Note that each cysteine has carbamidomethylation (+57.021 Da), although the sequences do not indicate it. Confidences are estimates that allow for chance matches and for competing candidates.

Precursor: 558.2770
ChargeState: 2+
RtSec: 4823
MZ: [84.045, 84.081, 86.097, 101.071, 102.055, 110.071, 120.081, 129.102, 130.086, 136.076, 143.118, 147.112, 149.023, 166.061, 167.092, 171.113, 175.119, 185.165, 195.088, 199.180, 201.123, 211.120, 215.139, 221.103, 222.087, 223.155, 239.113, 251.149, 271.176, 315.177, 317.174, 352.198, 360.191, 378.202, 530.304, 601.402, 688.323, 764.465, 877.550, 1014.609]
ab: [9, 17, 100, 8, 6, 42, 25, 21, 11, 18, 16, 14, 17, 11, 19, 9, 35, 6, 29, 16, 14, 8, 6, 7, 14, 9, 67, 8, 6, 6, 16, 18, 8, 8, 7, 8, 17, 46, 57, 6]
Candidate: GIAWPSDVDR - good
Modified residues: none
Formula: C49H74N14O16
Monoisotopic mass: 1114.5407 Da
Matched intensity: 23%
Backbone bonds with an ion: 3 of 9
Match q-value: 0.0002
Neutral mass: 1114.539 Da
Order not shown by the fragments: G1-I2, A3-W4, P5-D9
Matched peaks:
- 86.097: imm(L/I)
- 143.118: a2
- 171.113: b2
- 175.119: y1
- 688.323: y6
Probably mixed in: THLYTLVLR [z=2] - b2 239.113, b3 352.198, y5 601.402, y6 764.465, y7 877.550, y8 1014.609

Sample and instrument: Species sampled: Schistosoma mansoni. Conditions of this sample: material: male posterior third (back end); time: adult, 45 days after mouse infection; sex: male. Proteolysis was carried out with trypsin.